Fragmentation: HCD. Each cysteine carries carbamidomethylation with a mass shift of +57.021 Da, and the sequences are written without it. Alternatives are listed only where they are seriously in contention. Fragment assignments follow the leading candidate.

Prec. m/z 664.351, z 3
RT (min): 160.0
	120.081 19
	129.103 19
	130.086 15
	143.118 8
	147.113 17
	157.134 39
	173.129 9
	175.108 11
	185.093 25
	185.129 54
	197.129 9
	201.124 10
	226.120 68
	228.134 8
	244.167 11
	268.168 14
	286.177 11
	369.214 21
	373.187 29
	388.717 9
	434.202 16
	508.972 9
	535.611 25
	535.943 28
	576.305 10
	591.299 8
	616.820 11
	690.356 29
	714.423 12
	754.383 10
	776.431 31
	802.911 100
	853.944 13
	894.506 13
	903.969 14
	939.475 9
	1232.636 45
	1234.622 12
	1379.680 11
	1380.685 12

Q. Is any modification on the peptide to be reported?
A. No, there is none to report.

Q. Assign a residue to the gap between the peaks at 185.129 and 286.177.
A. The interval measures 101.048 and matches threonine (T), residue mass 101.048.

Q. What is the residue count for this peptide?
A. 18 residues long.

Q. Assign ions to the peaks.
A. y1 +K (147.113), y5 (576.305), y7 +LS (776.431), y7 2+ (388.717), y11 (1232.636), y11 2+ (616.820), y12 2+ +F (690.356), y13 2+ +Q (754.383), y14 2+ +P (802.911), y17 2+ +ATT (939.475), b2 +IA (185.129), b3 +T (286.177), y1-H2O (129.103), y1-NH3 (130.086), b3-H2O (268.168), b4-H2O (369.214), a2 (157.134), LS-CO internal (173.129), LS internal (201.124), PQ internal (226.120), PQF internal (373.187), Imm-F (120.081)

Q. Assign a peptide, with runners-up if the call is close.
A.
#1 IATTPQFPDMILSASRDK (very high)

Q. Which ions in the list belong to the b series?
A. b2 and b3.

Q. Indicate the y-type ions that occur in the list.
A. y1, y5, y7, y11, y12, y13, y14 and y17.

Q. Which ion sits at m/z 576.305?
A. The m/z 576.305 peak is y5, meaning the last 5 residues (ASRDK), charge 1+.